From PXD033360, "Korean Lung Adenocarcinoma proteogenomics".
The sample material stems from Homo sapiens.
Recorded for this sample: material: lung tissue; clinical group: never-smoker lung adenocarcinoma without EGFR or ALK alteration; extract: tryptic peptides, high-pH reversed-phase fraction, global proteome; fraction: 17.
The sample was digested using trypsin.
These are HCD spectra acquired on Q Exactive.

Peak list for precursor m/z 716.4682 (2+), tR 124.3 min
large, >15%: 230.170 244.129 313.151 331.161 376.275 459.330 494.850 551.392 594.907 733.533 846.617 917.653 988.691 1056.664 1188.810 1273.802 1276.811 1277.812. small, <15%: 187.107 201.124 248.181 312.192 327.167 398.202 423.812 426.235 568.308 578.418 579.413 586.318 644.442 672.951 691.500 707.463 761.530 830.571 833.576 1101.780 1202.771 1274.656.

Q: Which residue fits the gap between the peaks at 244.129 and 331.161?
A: Delta = 87.032; match: serine (S) (residue mass 87.032).

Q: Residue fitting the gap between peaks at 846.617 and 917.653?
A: Gap 71.036: alanine (A), residue mass 71.037.

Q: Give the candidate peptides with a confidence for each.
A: SGVSLAALK[TMT6plex]K[TMT6plex]
Estimated confidence: 0.99

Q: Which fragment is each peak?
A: y1 376.275 | y2 733.533 | y3 846.617 | y4 917.653 | y5 988.691 | y5²⁺ 494.850 | y6 1101.780 | y6²⁺ 551.392 | y7 1188.810 | y7²⁺ 594.907 | y8²⁺ 644.442 | y9²⁺ 672.951 | b3 244.129 | b4 331.161 | b7 586.318 | b9 1056.664 | b4-H2O 313.151 | b5-H2O 426.235 | b7-H2O 568.308 | prec-H2O²⁺ 707.463 | internal-VS 187.107 | internal-SL 201.124 | tag ion 230.170